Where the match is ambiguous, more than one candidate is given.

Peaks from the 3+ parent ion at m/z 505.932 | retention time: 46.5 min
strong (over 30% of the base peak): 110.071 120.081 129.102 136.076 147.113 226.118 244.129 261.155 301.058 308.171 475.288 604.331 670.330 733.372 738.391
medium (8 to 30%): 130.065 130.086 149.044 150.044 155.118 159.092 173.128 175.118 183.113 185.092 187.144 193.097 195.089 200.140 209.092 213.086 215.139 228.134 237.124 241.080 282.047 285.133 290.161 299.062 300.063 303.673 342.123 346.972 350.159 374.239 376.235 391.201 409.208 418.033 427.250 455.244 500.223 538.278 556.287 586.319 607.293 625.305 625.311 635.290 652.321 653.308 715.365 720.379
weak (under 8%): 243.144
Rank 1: LGHFTNIEETLNK
How sure: 0.99
Runners-up: none
Mods: none
Chemical formula: C67H106N18O22
Intensity explained: 56%
Bond coverage: 10 of 12
Taxon: Priestia megaterium
Neutral mass: 1514.774 Da
Residues whose order the peaks leave open: L1-H3
Peak annotations: 129.102 is y1-18, 261.155 is y2, 110.071 is imm H, 670.330 is b6, 120.081 is imm F, 308.171 is b3, 604.331 is y5, 244.129 is y2-17, 475.288 is y4, 147.113 is y1, 733.372 is y6, 586.319 is y5-18, 653.308 is b6-17, 130.086 is y1-17, 652.321 is b6-18, 374.239 is y3, 285.133 is int HF, 187.144 is int TL-28, 195.089 is int GH, 215.139 is int TL, 538.278 is b5-18, 715.365 is y6-18, 556.287 is b5, 228.134 is int NI, 455.244 is b4, 290.161 is b3-18, 200.140 is int NI-28, 500.223 is int HFTN, 243.144 is y2-18

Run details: The sample comes from Priestia megaterium NBRC 15308 = ATCC 14581. The sample: strain: NBRC 15308 (ATCC 14581). Proteins were digested with trypsin. Note that the instrument was Q Exactive.